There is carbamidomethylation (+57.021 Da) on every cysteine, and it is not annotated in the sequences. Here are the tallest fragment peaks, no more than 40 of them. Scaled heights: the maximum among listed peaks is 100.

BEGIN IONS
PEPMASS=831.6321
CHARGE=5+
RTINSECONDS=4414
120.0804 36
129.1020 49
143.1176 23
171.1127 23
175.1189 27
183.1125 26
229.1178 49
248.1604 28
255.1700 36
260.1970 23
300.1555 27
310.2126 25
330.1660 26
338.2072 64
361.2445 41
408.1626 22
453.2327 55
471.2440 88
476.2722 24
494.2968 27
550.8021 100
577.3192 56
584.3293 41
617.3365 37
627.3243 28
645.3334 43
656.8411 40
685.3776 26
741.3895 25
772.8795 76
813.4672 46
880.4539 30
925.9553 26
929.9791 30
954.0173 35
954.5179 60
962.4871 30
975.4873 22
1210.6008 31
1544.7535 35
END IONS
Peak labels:
- 1544.7535: y13
- 772.8795: y13^2+
- 741.3895: b7
- 954.5179: b9
- 129.1020: y1-H2O
- 1210.6008: b12-NH3
- 962.4871: b19-H2O^2+
Suggested sequence: KINSSPNVNTTASGVEDLNIIQVTIPDDDNERLSKVEK picked at isotope +1 (confidence 55%)

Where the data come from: Taxonomy: Homo sapiens. Sample details: clinical group: histologically normal; time: fetal; material: liver; extract: basic reversed-phase peptide fractionation; method: basic reversed-phase fractionation, LTQ Orbitrap Elite; fraction: 09. The digestion used trypsin. Precursors were fragmented using HCD.